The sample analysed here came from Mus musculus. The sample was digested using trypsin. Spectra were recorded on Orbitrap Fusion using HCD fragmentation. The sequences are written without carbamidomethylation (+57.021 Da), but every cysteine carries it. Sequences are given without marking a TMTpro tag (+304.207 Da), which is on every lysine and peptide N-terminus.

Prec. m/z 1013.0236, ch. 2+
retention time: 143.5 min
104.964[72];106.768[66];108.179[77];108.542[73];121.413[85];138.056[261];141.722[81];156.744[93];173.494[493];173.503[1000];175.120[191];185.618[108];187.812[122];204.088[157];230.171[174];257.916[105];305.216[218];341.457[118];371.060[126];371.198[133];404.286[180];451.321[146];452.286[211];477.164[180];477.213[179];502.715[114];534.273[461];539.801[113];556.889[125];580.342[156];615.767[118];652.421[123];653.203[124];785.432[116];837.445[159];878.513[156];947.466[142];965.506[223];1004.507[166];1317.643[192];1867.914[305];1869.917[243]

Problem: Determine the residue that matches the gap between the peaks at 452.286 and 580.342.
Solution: Observed difference: 128.056. Matching residue: glutamine (Q). Residue mass: 128.059.

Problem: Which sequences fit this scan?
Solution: FQQEQLAVQDEMVR, probability 99%

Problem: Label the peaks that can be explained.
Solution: 175.120 is y1 | 305.216 is tag ion | 452.286 is b1 | 534.273 is y4 | 580.342 is b2 | 837.445 is b4 | 947.466 is y8 | 965.506 is b5 | 1004.507 is p-NH3++ | 1317.643 is y11

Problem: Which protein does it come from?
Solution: MICOS complex subunit Mic25 (Chchd6, Q91VN4), residues 128 to 141.

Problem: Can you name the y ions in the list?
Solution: y1, y4, y8 and y11.

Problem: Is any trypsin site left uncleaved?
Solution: No missed cleavages.